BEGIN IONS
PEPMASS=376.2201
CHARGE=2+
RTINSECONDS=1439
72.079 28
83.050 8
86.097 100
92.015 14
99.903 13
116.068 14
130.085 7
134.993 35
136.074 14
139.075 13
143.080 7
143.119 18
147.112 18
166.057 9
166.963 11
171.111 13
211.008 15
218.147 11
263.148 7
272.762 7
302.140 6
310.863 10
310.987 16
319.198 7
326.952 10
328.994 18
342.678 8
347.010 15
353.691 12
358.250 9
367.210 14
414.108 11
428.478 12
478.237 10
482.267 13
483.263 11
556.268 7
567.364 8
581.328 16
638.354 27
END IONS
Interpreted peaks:
- imm(L/I), 86.097
- imm(V), 72.079
- y6, 638.354
- a2, 143.119
- y1, 147.112
- y5, 581.328
- precursor-H2O++, 367.210
- imm(Y), 136.074
- b2, 171.111
- y4, 482.267
- y2, 218.147
- y1-NH3, 130.085
- y3, 319.198
Suggested sequence: LGVYTAK (firm, 99%)
Elemental formula: C35H58N8O10 | Calculated monoisotopic mass: 750.4276 Da | Precursor error: -2.6 ppm | Matched intensity: 48% | Bonds covered: 6 of 6 | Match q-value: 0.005 | Protein match: Acyl-[acyl-carrier-protein] desaturase (L484_020392, W9S4A0) | Measured neutral mass: 750.426 Da

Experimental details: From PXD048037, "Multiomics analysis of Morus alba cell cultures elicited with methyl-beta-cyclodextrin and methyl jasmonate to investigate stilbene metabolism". The sample was obtained from Morus alba. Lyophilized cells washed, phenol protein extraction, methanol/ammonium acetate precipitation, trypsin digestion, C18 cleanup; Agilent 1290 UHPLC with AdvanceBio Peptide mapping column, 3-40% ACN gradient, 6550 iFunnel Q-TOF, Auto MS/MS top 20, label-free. Conditions of this sample: material: suspension culture cells; extract: total protein, phenol extraction, tryptic digest. Proteolysis: trypsin. Acquisition: CID on 6550 iFunnel Q-TOF LC/MS.